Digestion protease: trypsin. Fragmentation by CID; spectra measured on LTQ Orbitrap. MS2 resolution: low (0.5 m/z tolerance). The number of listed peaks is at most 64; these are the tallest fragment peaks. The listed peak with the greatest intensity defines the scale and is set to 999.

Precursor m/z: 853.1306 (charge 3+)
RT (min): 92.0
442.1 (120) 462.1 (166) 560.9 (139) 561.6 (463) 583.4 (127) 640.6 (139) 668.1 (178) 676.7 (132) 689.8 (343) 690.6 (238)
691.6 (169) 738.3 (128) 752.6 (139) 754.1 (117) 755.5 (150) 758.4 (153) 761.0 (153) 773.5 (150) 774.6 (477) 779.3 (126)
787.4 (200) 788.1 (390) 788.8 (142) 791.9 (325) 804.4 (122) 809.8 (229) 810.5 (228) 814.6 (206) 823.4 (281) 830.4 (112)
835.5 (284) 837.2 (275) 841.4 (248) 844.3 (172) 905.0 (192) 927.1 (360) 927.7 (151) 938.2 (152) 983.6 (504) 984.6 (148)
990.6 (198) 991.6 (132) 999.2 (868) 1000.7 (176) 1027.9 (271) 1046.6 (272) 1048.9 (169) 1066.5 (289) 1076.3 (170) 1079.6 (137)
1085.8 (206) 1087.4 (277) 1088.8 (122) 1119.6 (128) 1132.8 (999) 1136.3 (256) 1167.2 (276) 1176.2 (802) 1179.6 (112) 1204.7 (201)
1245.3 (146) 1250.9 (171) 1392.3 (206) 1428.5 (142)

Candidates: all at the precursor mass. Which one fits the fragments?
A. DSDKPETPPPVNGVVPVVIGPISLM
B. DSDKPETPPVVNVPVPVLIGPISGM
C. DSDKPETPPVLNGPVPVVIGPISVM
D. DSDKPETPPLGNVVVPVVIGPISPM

Choice B, DSDKPETPPVVNVPVPVLIGPISGM.

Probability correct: 0.99
Assigned peaks: {"561.6": "y_6", "583.4": "b_11^2", "640.6": "b_12^2", "689.8": "b_13^2", "738.3": "b_14^2", "773.5": "b_7", "787.4": "y_8", "788.1": "b_15^2", "983.6": "y_10", "984.6": "y_10 M+1", "999.2": "b_19^2", "1027.9": "b_20^2", "1066.5": "b_10", "1076.3": "b_21^2", "1132.8": "b_22^2", "1176.2": "b_23^2", "1179.6": "y_12", "1204.7": "b_24^2"}